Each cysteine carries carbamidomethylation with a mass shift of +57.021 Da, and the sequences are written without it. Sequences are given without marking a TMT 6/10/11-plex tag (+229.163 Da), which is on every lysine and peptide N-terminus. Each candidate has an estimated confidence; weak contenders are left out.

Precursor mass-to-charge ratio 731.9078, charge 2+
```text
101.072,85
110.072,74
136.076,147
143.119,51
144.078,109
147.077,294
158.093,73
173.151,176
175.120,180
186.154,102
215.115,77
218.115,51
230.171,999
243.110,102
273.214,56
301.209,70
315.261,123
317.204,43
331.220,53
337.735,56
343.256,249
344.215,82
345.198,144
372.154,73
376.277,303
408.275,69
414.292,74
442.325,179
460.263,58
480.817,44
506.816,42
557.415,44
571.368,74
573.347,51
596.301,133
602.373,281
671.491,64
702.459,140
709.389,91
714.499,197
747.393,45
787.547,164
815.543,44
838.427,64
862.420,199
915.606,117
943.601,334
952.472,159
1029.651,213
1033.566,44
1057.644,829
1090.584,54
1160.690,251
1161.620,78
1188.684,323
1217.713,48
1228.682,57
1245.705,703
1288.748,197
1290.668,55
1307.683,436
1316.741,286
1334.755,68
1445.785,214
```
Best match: DKLQNMGAQ
Estimated confidence: 99%
Other possibilities: nothing close
Modified residues: only the fixed ones; Precursor error: -0.3 ppm; Share of listed intensity explained: 52%; Bond coverage: 8 of 8; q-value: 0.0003; Neutral mass: 1461.801 Da; Order not shown by the fragments: none
Marked peaks: y1 = 147.08 | y2 = 218.12 | b1 = 345.20 | b2 = 702.46 | b3 = 815.54 | b4 = 943.60 | b5 = 1057.64 | b6 = 1188.68 | b7 = 1245.71 | b8 = 1316.74 | b7-NH3 = 1228.68 | a1 = 317.20 | a3 = 787.55 | a4 = 915.61 | a5 = 1029.65 | a6 = 1160.69 | a7 = 1217.71 | a8 = 1288.75 | immonium Q = 101.07 | intact tag = 230.17

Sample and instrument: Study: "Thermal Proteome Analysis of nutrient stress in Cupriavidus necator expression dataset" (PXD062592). Source organism: Cupriavidus necator H16. Sample conditions: strain: H16; material: cells. Proteins were digested with trypsin. What were the spectra measured on? Q Exactive. Where isotope peaks gave a fragment's charge, it was converted to its singly charged m/z.